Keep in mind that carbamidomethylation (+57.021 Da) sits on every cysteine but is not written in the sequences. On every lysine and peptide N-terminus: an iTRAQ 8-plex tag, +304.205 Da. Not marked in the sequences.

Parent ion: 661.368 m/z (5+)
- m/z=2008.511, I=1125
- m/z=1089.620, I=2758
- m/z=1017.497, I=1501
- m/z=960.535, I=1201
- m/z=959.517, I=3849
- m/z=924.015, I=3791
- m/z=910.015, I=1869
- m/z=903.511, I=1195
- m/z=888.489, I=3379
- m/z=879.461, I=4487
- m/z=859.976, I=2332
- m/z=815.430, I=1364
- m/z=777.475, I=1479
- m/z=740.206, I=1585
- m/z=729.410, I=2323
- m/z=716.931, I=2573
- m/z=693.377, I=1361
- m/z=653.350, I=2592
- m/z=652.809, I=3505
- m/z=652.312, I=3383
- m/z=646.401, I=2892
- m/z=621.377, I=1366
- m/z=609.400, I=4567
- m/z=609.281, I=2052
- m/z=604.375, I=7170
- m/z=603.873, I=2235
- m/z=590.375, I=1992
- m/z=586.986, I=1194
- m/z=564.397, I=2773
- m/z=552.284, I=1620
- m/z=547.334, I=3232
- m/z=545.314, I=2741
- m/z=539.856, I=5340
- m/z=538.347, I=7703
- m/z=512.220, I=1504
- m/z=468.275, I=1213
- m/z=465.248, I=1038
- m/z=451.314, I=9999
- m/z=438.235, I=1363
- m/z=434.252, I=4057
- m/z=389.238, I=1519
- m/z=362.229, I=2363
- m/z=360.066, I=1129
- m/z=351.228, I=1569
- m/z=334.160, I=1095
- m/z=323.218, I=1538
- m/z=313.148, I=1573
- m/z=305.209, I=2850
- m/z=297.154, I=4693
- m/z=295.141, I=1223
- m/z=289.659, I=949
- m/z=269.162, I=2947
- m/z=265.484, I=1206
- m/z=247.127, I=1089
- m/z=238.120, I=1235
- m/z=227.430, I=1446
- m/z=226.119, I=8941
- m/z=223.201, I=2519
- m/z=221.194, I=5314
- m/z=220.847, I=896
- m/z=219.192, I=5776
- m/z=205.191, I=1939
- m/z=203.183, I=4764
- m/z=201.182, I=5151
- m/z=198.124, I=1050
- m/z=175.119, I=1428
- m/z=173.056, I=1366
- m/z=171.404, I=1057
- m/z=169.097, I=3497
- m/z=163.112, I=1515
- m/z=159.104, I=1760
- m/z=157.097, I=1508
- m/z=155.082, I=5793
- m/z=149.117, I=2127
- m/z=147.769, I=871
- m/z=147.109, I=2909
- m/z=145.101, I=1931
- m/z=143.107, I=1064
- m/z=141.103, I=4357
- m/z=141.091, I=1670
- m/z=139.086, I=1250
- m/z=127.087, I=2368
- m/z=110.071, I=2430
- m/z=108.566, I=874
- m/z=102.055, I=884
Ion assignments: [(451.314, "y1"), (226.119, "internal APG"), (538.347, "y2"), (604.375, "b5²⁺"), (539.856, "b4²⁺"), (297.154, "internal GAAP"), (434.252, "b1"), (959.517, "b13²⁺"), (924.015, "b12²⁺"), (888.489, "b11²⁺"), (547.334, "b2"), (646.401, "b3"), (305.209, "whole tag"), (1089.620, "y9"), (545.314, "y9²⁺"), (716.931, "b7²⁺"), (859.976, "b10²⁺"), (313.148, "internal PASG"), (389.238, "y5²⁺"), (777.475, "y5"), (693.377, "y13²⁺"), (903.511, "y7-H2O"), (102.055, "E immonium")]
First choice: ELVKEPQGNDGAAPGAAPASGPAASK
How sure: very strong
Alternative assignments: none in contention
Mods: only the fixed ones; Molecular formula: C122[13C]21H236N39[15N]3O46; Monoisotopic mass: 3301.8034 Da; Matched intensity: 39%; Observed mass: 3301.804 Da

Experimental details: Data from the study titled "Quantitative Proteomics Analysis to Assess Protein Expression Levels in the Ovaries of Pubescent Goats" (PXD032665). The biological source of the sample is Capra hircus. The sample: strain: Anhui white goat; material: ovary; itraq mix: prepubertal and pubertal ovaries. Proteolysis was carried out with trypsin. Instrument used: Q Exactive HF.